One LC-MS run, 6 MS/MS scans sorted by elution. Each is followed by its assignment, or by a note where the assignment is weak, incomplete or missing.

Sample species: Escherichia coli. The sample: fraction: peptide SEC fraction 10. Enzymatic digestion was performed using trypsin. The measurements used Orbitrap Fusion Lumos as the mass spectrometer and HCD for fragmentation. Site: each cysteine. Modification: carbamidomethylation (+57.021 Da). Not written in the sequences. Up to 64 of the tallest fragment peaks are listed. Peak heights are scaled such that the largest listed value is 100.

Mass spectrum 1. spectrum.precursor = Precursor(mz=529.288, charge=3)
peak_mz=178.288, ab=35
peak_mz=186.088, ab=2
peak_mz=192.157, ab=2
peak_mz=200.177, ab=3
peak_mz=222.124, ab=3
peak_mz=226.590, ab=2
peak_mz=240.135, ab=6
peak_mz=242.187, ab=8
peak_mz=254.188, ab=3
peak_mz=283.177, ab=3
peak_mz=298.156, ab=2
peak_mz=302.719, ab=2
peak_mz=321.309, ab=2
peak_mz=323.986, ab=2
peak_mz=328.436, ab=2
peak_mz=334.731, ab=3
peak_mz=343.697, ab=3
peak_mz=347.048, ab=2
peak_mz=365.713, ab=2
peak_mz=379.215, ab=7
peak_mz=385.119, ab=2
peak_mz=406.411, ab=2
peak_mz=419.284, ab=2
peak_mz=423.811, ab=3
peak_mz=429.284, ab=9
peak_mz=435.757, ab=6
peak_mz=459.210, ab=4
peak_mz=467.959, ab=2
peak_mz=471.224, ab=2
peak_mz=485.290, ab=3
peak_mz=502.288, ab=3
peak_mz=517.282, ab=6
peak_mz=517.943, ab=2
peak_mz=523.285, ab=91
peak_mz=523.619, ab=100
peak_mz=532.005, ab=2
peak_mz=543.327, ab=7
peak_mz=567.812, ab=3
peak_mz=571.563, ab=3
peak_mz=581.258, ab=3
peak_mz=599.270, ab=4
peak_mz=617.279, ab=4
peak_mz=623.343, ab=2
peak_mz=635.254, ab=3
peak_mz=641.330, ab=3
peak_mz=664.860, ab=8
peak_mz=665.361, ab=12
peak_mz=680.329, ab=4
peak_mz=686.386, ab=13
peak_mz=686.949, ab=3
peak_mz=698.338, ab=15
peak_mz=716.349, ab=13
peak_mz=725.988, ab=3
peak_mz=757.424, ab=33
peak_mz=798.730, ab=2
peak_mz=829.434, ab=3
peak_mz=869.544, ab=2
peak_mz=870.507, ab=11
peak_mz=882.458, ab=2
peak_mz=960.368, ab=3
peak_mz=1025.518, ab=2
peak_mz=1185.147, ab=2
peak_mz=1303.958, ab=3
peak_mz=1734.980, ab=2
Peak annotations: [(429.28, "y(4)"), (543.33, "y(5)"), (686.39, "y(6)"), (343.70, "y(6)(2+)"), (757.42, "y(7)"), (379.22, "y(7)(2+)"), (870.51, "y(8)"), (435.76, "y(8)(2+)"), (485.29, "y(9)(2+)"), (664.86, "y(12)(2+)"), (617.28, "b(5)"), (716.35, "b(6)"), (829.43, "b(7)"), (240.14, "b(2)-H2O"), (599.27, "b(5)-H2O"), (698.34, "b(6)-H2O"), (882.46, "b(8)-H2O"), (1025.52, "b(9)-H2O"), (523.29, "precursor-H2O(3+)"), (283.18, "int. PGK"), (459.21, "int. TEEV"), (523.62, "precursor-H2O(3+) M+1"), (665.36, "y(12)(2+) M+1")]
Candidates:
1) EKTEEVIAE[Methyl]NPGKK: strong, 90%
Share of listed intensity explained: 71% | From protein: 6-phosphogluconate dehydrogenase, decarboxylating (gnd, P00350) | Order not fixed by the main ion series: E1-K2, T3-E5, P11-K14

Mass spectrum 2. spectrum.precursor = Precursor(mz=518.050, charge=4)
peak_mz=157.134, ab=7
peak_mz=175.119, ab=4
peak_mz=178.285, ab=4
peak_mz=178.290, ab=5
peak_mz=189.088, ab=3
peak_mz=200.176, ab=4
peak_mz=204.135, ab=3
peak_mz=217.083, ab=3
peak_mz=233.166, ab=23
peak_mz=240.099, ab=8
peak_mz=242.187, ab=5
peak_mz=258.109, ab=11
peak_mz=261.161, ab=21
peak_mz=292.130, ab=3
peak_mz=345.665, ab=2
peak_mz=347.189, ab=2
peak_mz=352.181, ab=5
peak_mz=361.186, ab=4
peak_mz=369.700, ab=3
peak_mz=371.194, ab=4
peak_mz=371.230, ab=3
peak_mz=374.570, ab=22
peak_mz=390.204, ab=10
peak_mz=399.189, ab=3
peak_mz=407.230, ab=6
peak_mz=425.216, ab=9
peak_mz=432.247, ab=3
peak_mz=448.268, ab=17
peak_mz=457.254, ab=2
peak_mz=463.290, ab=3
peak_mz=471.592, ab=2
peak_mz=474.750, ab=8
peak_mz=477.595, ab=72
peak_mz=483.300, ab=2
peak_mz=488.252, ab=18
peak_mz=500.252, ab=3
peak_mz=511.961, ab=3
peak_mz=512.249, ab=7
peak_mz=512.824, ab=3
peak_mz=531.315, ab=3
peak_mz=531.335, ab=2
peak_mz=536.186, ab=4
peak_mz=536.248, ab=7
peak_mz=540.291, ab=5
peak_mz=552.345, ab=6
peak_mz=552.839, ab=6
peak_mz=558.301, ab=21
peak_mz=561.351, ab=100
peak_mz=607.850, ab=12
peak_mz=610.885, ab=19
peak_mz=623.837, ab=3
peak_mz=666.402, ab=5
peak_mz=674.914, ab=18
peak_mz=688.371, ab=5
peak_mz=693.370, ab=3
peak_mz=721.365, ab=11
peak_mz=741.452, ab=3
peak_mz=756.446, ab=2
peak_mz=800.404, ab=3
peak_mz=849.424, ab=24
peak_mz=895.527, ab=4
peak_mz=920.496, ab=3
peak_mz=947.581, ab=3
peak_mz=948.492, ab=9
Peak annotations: [(175.12, "y(1)"), (463.29, "y(7)(2+)"), (512.82, "y(8)(2+)"), (561.35, "y(9)(2+)"), (374.57, "y(9)(3+)"), (610.89, "y(10)(2+)"), (674.91, "y(11)(2+)"), (756.45, "y(12)(2+)"), (457.25, "b(5)"), (558.30, "b(6)"), (721.37, "b(7)"), (361.19, "b(7)(2+)"), (849.42, "b(8)"), (425.22, "b(8)(2+)"), (948.49, "b(9)"), (474.75, "b(9)(2+)"), (552.35, "y(9)-H2O(2+)"), (552.84, "y(9)-NH3(2+)"), (666.40, "y(11)-NH3(2+)"), (540.29, "b(6)-H2O"), (352.18, "b(7)-H2O(2+)"), (693.37, "a(7)"), (920.50, "a(9)"), (189.09, "int. ST"), (292.13, "int. YQ"), (488.25, "int. YQVP")]
Candidates:
1) RVGGSTYQVPVE[Methyl]VRPVRR: very weak, 20%
2) RVGGSTYQVPVEVR[Methyl]PVRR: very weak, 10%
3) RVGGSTYQVPVEVRPVR[Methyl]R: very weak, 10%

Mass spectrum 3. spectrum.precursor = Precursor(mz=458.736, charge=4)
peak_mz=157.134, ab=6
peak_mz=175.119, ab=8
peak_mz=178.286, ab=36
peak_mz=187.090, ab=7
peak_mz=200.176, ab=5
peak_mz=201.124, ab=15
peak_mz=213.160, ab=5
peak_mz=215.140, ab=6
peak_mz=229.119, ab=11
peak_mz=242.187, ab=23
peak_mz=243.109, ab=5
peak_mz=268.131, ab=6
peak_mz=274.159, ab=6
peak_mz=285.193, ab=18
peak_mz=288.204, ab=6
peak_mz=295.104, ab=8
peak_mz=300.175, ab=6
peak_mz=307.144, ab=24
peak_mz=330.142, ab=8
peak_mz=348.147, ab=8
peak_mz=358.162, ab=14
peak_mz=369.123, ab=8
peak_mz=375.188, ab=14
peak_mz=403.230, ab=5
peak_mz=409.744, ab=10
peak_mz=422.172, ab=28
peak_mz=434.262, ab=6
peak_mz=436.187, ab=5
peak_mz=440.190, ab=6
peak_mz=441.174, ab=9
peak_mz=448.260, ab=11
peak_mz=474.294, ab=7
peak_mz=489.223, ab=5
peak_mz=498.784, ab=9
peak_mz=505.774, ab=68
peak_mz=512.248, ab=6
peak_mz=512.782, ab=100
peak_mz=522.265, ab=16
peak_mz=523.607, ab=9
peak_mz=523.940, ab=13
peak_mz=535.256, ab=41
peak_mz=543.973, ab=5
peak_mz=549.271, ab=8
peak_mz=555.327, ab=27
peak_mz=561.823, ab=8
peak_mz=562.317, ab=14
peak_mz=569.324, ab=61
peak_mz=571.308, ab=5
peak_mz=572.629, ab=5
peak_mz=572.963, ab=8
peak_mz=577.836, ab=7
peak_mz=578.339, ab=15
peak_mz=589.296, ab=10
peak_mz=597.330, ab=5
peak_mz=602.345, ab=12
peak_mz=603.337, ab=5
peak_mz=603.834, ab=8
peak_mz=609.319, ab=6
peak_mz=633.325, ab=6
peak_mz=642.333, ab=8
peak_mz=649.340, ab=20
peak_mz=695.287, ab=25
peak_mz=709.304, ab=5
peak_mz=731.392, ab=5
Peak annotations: no assignments
Candidates: not identified

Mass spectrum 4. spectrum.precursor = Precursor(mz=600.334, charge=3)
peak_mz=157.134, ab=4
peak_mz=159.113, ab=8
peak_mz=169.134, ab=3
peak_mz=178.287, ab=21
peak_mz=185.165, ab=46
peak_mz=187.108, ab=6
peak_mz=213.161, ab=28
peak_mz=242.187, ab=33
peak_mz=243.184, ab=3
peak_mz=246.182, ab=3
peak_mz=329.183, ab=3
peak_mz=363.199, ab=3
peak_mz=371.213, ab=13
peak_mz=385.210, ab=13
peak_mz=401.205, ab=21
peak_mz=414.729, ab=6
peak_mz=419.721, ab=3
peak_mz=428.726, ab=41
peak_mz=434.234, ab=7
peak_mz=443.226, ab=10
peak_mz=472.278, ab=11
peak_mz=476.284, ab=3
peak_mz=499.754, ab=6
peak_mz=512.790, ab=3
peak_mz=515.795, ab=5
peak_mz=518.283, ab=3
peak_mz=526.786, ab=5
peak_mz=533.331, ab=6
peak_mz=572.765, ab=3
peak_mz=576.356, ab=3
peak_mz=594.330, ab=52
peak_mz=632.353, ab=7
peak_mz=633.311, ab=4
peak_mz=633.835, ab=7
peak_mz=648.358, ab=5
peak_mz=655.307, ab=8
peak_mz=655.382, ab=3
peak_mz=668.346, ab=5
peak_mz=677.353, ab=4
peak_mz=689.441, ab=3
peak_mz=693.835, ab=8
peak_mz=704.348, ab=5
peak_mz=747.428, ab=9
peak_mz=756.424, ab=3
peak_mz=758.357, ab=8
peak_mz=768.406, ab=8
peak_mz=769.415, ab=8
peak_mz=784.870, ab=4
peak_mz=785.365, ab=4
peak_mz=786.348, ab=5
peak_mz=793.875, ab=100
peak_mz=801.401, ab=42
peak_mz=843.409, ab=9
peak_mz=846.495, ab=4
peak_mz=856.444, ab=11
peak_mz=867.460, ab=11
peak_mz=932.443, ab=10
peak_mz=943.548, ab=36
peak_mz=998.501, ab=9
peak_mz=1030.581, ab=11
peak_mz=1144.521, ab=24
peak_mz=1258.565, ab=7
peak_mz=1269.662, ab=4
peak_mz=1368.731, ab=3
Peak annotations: [(246.18, "y(2)"), (533.33, "y(5)"), (648.36, "y(6)"), (747.43, "y(7)"), (846.50, "y(8)"), (943.55, "y(9)"), (472.28, "y(9)(2+)"), (1030.58, "y(10)"), (515.80, "y(10)(2+)"), (632.35, "b(5)"), (769.42, "b(6)"), (385.21, "b(6)(2+)"), (856.44, "b(7)"), (428.73, "b(7)(2+)"), (526.79, "b(9)(2+)"), (633.84, "b(11)(2+)"), (677.35, "b(12)(2+)"), (419.72, "b(7)-H2O(2+)"), (668.35, "b(12)-H2O(2+)"), (768.41, "b(14)-H2O(2+)"), (594.33, "precursor-H2O(3+)"), (401.21, "int. VVDS")]
Candidates:
1) RVFQTHSPVVDSISVK: very strong, 99%
Share of listed intensity explained: 36% | From protein: Large ribosomal subunit protein bL19 (rplS, P0A7K8) | Order not fixed by the main ion series: R1-T5, I13-S14, V15-K16

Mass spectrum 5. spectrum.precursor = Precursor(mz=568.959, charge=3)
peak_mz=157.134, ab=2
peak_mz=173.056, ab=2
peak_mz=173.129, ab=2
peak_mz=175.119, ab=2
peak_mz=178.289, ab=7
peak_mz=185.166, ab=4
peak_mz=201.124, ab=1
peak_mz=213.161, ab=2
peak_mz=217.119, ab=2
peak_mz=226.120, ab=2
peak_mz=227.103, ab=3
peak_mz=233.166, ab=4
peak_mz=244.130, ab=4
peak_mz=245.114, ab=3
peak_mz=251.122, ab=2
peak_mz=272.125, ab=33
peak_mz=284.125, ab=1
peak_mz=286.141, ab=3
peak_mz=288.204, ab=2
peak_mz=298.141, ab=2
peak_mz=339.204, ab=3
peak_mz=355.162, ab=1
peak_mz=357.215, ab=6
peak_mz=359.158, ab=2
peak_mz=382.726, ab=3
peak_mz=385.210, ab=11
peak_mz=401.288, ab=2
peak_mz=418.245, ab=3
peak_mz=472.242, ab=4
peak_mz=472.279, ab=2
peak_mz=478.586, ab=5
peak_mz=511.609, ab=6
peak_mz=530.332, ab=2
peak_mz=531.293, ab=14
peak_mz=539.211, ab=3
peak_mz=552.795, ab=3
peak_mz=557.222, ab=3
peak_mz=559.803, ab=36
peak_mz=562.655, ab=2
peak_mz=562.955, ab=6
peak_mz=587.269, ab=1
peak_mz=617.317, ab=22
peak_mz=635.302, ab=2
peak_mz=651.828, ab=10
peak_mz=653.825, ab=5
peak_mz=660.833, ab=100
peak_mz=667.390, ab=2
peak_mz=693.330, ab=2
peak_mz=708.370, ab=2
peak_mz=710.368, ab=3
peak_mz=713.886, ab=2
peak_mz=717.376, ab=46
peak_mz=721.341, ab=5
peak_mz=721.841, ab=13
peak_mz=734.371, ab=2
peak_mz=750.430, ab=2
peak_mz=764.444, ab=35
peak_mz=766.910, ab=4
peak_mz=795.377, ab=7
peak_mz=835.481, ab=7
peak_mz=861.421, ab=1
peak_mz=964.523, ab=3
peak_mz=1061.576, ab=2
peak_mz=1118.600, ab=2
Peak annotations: no assignments
Candidates: unknown

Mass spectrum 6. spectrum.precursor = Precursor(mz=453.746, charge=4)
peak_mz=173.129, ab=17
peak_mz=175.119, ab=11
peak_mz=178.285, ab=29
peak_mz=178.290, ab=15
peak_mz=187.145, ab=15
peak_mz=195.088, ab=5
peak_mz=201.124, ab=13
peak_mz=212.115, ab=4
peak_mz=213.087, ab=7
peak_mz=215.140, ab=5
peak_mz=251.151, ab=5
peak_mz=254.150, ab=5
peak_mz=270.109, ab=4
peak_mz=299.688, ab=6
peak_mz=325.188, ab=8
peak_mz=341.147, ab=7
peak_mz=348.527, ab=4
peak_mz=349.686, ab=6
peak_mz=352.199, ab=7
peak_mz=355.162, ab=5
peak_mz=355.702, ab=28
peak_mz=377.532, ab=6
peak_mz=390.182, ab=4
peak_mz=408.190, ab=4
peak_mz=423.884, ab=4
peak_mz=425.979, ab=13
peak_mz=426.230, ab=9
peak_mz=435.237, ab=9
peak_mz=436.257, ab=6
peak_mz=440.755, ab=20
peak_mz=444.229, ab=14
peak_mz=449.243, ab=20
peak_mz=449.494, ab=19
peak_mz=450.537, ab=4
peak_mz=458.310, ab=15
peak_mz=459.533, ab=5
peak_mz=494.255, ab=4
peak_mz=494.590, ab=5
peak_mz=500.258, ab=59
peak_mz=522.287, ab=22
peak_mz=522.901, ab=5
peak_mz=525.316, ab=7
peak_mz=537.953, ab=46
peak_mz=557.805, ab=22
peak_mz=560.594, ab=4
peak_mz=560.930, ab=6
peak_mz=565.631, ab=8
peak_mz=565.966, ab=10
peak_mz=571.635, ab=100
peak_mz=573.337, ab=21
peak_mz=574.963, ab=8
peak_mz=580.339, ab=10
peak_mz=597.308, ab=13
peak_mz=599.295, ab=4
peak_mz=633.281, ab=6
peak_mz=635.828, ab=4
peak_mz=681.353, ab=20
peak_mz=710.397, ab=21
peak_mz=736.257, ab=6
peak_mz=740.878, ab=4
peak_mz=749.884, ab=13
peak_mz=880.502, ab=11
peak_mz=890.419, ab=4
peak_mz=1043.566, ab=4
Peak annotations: [(175.12, "y(1)"), (458.31, "y(4)"), (573.34, "y(5)"), (710.40, "y(6)"), (355.70, "y(6)(2+)"), (880.50, "y(8)"), (440.76, "y(8)(2+)"), (1043.57, "y(9)"), (522.29, "y(9)(2+)"), (348.53, "y(9)(3+)"), (557.81, "y(10)(2+)"), (681.35, "y(12)(2+)"), (749.88, "y(13)(2+)"), (500.26, "y(13)(3+)"), (537.95, "y(14)(3+)"), (571.64, "y(15)(3+)"), (201.12, "b(2)"), (349.69, "b(6)(2+)"), (740.88, "y(13)-H2O(2+)"), (173.13, "a(2)"), (449.24, "precursor-H2O(4+)"), (187.15, "int. TI-CO"), (195.09, "int. HG"), (215.14, "int. TI"), (251.15, "int. IH"), (352.20, "int. TIH"), (449.49, "precursor-H2O(4+) M+1")]
Candidates:
1) VTIHGW[Trp->Kynurenin]AYGIHDGLLR: strong, 90%
Share of listed intensity explained: 66% | From protein: Carbonic anhydrase 2 (can, P61517) | Order not fixed by the main ion series: G5-W6, G9-I10, G13-L15